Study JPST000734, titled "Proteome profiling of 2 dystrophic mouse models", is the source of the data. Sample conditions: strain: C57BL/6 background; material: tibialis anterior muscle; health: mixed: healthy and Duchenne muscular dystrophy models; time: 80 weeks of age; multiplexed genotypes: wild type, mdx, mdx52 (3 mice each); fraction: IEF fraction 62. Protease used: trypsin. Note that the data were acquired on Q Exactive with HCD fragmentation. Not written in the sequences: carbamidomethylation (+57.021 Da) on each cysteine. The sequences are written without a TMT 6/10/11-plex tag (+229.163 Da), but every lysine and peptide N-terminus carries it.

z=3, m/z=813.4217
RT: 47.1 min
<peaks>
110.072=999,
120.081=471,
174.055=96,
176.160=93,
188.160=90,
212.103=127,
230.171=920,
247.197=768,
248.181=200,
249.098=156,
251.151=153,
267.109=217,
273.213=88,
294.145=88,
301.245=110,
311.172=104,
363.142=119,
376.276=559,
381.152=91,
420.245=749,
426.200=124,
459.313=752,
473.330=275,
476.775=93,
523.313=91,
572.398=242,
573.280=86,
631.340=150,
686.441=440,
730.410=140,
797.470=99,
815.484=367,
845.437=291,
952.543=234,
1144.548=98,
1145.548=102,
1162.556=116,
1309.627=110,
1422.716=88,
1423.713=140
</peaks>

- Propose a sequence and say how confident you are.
  W[+3.9949]PNVDSETFLHENIM[+15.9949]K
Estimated probability: 0.90

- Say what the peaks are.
  immonium H 110.072; whole tag 230.171; y2-CH4SO 459.313; b1 420.245; y1 376.276; immonium F 120.081; y4-CH4SO 686.441; y5-CH4SO 815.484; b5 845.437; y3-CH4SO 572.398; y6-CH4SO 952.543; b3 631.340; b4 730.410; b10 M+1 1423.713; int PNVD 426.200; int HEN-H2O 363.142; b8 1162.556; b9 1309.627; int PNV 311.172; b8-H2O M+1 1145.548; b8-H2O 1144.548; y2 523.313; int HEN 381.152; b10 1422.716

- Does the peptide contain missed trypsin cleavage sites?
  There are none.